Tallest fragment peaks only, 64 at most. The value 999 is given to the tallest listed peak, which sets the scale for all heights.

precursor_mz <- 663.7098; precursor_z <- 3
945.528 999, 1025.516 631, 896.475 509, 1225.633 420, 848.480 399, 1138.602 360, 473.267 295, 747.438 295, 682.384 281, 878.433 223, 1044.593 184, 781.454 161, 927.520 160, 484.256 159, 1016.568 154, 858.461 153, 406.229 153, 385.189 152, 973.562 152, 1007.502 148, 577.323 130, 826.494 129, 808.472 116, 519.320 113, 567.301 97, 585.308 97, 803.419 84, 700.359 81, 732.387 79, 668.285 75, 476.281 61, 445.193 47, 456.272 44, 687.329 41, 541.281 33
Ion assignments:
476.281	y(4)
577.323	y(5) +T
747.438	y(7) +GL
848.480	y(8) +T
945.528	y(9) +P
473.267	y(9)^2
1016.568	y(10) +A
682.384	y(13)^2 +VTF
826.494	b(8)
973.562	b(9) +F
1044.593	b(10) +A
927.520	y(9)-H2O
808.472	b(8)-H2O
585.308	internal PGMVVT
Assignment: IKPGMVVTFAPTGLTTEVK (very likely)
PTMs: none
Elemental formula: C91H153N21O26S
Error: +3.0 ppm
Share of listed intensity explained: 48%
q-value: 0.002
Peptide ends: one end was not made by the enzyme
Order taken from the database: I1-V6, V7-T8, G13-L14, T16-K19

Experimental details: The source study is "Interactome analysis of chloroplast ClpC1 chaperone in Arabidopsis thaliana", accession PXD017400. The analysed material came from Arabidopsis thaliana. Sample conditions: material: rosette leaf, StrepTactin affinity eluate. Protein cleavage by trypsin. Acquisition instrument: Q Exactive.